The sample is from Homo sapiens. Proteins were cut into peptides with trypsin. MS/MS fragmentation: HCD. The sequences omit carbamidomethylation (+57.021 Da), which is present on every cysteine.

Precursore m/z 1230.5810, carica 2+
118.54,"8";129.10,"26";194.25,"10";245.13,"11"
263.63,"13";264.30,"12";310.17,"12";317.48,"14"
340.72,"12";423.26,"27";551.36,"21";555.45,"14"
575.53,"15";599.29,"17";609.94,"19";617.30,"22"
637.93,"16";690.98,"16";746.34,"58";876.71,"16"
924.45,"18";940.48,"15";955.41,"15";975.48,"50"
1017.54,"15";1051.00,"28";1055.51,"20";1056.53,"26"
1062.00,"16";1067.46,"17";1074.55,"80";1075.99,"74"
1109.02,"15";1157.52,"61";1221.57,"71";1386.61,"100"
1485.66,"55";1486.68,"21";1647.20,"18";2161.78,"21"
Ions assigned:
310.17  y2
423.26  y3
551.36  y4
940.48  y7
1055.51  y8
1386.61  y11
1485.66  y12
1051.00  y17^2
245.13  b2
617.30  b5
746.34  b6
975.48  b8
1074.55  b9
955.41  b16^2
1075.99  b18^2
1157.52  b19^2
129.10  y1-H2O
599.29  b5-H2O
1056.53  b9-H2O
1221.57  prec-H2O^2
Suggested sequence: IMDKEETKVSEDDEMEKLYK
Assignment confidence: 99%
PTMs: none; Molecular formula: C104H170N24O40S2; Theoretical neutral mass: 2459.1448 Da; Precursor error: +1.1 ppm; Explained intensity: 72%; Neutral mass: 2459.147 Da; Order not fixed by the main ion series: I1-M2, K4-E5, T7-K8, S10-D12, E14-E16